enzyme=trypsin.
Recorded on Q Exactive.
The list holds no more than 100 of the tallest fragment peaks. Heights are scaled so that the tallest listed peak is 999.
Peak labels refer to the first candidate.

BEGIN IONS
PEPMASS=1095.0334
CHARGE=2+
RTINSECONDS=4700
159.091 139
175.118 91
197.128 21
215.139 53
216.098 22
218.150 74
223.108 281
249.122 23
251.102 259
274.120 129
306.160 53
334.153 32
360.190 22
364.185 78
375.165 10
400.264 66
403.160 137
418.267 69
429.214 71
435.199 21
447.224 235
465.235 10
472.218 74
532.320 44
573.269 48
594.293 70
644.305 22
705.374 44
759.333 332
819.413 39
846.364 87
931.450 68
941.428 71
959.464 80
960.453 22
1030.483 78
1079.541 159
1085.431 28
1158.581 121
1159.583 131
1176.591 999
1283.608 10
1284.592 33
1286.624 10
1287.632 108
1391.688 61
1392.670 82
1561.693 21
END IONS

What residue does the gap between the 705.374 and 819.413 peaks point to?
Measured gap 114.039 versus residue mass 114.043: a match to asparagine (N).

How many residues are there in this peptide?
The peptide is 19 residues long.

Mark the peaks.
y2 at 218.150; y4 at 418.267; y7 at 705.374; y8 at 819.413; y10 at 1079.541; y11 at 1176.591; y13 at 1391.688; b2 at 251.102; b3 at 364.185; b4 at 465.235; y11-H2O at 1158.581; y11-NH3 at 1159.583; y12-H2O at 1286.624; y12-NH3 at 1287.632; y12-NH3²⁺ at 644.305; b4-H2O at 447.224; b5-H2O at 594.293; a2 at 223.108; internal LT-H2O at 197.128; internal LT at 215.139; internal SQ at 216.098; internal TF at 249.122; internal WS at 274.120; internal FW-CO at 306.160; internal FW at 334.153; internal PYN at 375.165; internal TFW at 435.199; internal PPYN at 472.218; internal PPYNT at 573.269; Imm-W at 159.091

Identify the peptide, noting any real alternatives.
SYLTFWSQPPYNTADSIAK
Conf.: high, 99%

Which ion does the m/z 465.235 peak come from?
The peak at m/z 465.235 comes from b4, that is, the first 4 residues (SYLT), charge 1+.

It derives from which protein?
Protein LYK5 (LYK5, O22808), residues 60 to 78 (shared; other genes: 1).

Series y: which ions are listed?
y2, y4, y7, y8, y10, y11 and y13.

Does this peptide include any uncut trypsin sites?
Zero missed sites.